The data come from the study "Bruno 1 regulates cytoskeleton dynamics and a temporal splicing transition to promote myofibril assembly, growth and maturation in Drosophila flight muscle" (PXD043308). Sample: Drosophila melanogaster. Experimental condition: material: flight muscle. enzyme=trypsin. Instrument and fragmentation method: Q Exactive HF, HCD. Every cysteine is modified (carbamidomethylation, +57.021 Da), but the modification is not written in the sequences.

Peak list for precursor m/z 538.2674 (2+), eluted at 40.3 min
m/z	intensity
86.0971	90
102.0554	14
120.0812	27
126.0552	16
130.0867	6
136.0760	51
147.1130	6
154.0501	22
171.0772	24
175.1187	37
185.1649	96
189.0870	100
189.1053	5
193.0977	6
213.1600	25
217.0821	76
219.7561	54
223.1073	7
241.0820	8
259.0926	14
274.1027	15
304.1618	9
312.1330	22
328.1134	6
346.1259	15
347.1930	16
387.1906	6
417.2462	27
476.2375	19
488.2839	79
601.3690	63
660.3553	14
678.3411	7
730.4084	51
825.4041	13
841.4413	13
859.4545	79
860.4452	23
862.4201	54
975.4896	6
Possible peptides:
  SEEELALER	99%
Modifications: none | Calculated mass: 1074.5193 Da | Mass error: +0.9 ppm | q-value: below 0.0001 | Precursor neutral mass: 1074.520 Da
Assigned peaks:
| m/z | ion |
|---|---|
| 189.09 | a2 |
| 86.10 | immonium L/I |
| 488.28 | y4 |
| 859.45 | y7 |
| 217.08 | b2 |
| 601.37 | y5 |
| 730.41 | y6 |
| 175.12 | y1 |
| 417.25 | y3 |
| 346.13 | b3 |
| 259.09 | internal EE |
| 102.06 | immonium E |
| 841.44 | y7-H2O |
| 304.16 | y2 |
| 241.08 | internal EE-H2O |
| 328.11 | b3-H2O |
Further peaks fit a co-eluting peptide: VLSDAIEAEK [z=2] - y1 147.11, b2 213.16, y3 347.19, y4 476.24, y6 660.36, y8 862.42